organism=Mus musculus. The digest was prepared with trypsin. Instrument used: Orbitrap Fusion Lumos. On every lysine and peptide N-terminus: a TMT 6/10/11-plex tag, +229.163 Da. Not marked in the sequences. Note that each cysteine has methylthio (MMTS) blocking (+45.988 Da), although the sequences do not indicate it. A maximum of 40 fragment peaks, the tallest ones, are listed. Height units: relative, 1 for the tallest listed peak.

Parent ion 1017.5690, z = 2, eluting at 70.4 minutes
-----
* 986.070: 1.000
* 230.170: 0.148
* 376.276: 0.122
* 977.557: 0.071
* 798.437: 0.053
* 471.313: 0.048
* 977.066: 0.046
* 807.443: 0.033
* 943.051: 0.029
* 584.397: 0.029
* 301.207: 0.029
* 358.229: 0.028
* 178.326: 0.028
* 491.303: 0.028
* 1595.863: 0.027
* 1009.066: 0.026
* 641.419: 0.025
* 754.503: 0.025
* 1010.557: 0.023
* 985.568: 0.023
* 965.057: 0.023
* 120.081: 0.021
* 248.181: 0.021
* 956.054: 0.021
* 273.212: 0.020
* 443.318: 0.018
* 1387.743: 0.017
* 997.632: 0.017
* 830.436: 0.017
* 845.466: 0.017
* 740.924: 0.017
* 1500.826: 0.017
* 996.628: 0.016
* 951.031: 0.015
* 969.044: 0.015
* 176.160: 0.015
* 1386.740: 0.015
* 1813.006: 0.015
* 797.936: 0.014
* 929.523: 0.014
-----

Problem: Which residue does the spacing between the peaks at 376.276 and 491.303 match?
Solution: The distance between the peaks is 115.027, which fits the residue mass of aspartate (D), 115.027.

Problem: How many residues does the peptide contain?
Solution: Its length is 14 residues.

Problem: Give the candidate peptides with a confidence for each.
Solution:
1. AGLLGLLEEM(ox)RDDK | 99%

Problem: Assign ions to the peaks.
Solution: 230.170 cleaved tag; 376.276 y1; 471.313 b3; 584.397 b4; 301.207 b1; 358.229 b2; 491.303 y2; 641.419 b5; 754.503 b6; 985.568 precursor-CH4SO 2+; 273.212 a1; 443.318 a3; 1387.743 y10-CH4SO M+1; 997.632 b8 M+1; 845.466 y5-CH4SO; 996.628 b8; 1386.740 y10-CH4SO

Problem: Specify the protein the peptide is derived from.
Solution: Myosin-2 (Myh2, G3UW82), residues 774 to 787; number of other genes with the same peptide: 1.

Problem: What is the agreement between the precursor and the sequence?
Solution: The calculated m/z is 1017.5689, so the error is +0.1 ppm.

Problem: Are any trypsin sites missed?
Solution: 1, C-terminal to R11.